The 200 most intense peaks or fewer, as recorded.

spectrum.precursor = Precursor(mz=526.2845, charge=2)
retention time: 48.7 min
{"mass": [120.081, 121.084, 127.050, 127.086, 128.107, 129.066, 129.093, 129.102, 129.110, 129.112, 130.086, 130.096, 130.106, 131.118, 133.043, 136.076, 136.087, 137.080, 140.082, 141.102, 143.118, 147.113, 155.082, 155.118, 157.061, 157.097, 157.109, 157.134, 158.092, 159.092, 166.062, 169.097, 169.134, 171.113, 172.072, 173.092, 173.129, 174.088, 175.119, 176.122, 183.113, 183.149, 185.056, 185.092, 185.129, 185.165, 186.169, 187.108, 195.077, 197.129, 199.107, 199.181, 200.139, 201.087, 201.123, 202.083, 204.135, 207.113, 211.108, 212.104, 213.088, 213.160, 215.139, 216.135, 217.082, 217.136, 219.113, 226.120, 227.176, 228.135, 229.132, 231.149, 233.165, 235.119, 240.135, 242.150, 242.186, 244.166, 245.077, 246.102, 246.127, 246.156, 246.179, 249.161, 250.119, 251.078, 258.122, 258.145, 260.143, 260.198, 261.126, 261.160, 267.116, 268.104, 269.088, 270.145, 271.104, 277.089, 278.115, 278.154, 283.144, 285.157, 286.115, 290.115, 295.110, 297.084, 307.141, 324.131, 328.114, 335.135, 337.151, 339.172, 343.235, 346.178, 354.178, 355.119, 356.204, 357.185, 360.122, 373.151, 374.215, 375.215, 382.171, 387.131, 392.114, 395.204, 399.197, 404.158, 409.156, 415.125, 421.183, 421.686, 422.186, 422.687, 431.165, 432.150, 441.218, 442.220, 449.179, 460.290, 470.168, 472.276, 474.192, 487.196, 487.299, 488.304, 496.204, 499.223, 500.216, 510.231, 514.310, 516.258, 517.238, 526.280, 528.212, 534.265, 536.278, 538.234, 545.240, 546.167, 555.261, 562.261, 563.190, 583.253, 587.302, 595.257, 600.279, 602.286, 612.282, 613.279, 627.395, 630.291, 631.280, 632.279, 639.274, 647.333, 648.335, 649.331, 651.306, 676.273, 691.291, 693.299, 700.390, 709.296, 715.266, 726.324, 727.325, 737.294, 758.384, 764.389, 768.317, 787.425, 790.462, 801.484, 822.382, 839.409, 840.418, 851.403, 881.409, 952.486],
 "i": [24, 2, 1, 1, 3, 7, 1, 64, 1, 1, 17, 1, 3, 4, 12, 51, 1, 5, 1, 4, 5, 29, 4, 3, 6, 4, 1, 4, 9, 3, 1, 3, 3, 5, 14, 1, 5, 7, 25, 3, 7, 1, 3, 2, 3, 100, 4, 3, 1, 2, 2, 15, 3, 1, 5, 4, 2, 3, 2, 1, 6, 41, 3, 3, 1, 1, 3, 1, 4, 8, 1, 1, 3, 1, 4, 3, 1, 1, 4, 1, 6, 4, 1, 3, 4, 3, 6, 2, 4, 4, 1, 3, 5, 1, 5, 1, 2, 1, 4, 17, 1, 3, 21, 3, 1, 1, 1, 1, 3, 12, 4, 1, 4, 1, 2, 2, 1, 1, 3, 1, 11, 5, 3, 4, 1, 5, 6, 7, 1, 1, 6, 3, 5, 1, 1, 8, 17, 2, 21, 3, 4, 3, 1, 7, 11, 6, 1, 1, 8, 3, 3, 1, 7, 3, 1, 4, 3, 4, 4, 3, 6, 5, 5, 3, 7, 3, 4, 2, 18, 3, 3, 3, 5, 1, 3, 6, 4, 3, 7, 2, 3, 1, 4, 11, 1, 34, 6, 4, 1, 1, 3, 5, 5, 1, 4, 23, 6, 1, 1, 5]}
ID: VLINGNYMK (0.99)
Bond coverage: 8 of 8
Species: Treponema denticola
Explained peaks:
| m/z | ion |
|---|---|
| 129.102 | y1-H2O |
| 130.086 | y1-NH3 |
| 136.076 | imm Y |
| 137.080 | imm Y iso1 |
| 147.113 | y1 |
| 185.165 | a2 |
| 186.169 | a2 iso1 |
| 213.160 | b2 |
| 260.143 | y2-H2O |
| 261.126 | y2-NH3 |
| 278.154 | y2 |
| 285.157 | int ING |
| 286.115 | int NGN |
| 335.135 | int GNY |
| 399.197 | int INGN |
| 409.156 | int NYM |
| 441.218 | y3 |
| 442.220 | y3 iso1 |
| 449.179 | int NGNY |
| 538.234 | y4-NH3 |
| 555.261 | y4 |
| 595.257 | y5-NH3 |
| 612.282 | y5 |
| 709.296 | y6-NH3 |
| 726.324 | y6 |
| 727.325 | y6 iso1 |
| 822.382 | y7-NH3 |
| 839.409 | y7 |
| 840.418 | y7 iso1 |
| 952.486 | y8 |

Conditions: The specimen is from Treponema denticola ATCC 35405. Experimental condition: strain: ATCC 35405. Digestion: trypsin. For these measurements the instrument was Q Exactive and fragmentation was done by HCD.